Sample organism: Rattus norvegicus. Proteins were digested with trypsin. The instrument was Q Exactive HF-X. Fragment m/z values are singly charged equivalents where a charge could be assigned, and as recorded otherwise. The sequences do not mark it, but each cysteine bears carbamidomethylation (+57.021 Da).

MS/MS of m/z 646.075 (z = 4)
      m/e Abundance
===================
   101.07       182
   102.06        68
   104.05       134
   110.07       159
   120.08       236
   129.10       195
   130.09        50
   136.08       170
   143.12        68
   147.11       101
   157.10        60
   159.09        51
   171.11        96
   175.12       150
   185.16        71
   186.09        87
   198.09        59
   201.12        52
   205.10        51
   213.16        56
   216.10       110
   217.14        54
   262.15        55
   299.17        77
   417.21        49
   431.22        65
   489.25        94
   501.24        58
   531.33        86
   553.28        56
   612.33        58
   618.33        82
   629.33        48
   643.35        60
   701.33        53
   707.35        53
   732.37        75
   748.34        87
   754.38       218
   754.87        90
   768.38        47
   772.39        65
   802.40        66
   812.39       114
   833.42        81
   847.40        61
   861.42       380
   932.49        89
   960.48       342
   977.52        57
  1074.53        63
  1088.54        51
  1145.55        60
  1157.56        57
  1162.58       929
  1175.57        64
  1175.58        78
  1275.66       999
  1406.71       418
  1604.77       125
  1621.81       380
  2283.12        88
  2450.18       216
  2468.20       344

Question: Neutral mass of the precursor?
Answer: The neutral mass is 2580.271 Da, from (m/z − 1.00728) × 4.

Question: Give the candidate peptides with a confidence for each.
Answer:
1. LGQYRNEVNTMLGQSTEELRSR	secure

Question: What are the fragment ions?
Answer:
- Imm-Q, 101.07
- Imm-E, 102.06
- Imm-M, 104.05
- Imm-Y, 136.08
- a_2, 143.12
- b_2, 171.11
- y_1, 175.12
- int(GQ), 186.09
- int(NT-H2O), 198.09
- int(NT), 216.10
- y_2, 262.15
- b_3, 299.17
- b_7++, 431.22
- y_8++, 489.25
- y_4, 531.33
- y_9++, 553.28
- b_5, 618.33
- y_11-H2O++, 629.33
- y_5-NH3, 643.35
- y_18+++, 707.35
- b_6, 732.37
- y_13++, 754.38
- y_6-NH3, 772.39
- y_14-H2O++, 802.40
- a_7, 833.42
- b_7, 861.42
- a_8, 932.49
- b_8, 960.48
- b_9, 1074.53
- y_9-NH3, 1088.54
- y_10-NH3, 1145.55
- b_10-H2O, 1157.56
- y_10, 1162.58
- b_10, 1175.58
- y_11, 1275.66
- y_12, 1406.71
- b_14, 1604.77
- y_14, 1621.81
- y_19, 2283.12
- y_21-H2O, 2450.18
- y_21, 2468.20

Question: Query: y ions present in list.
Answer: y1, y2, y4, y8, y9, y10, y11, y12, y13, y14, y18, y19 and y21.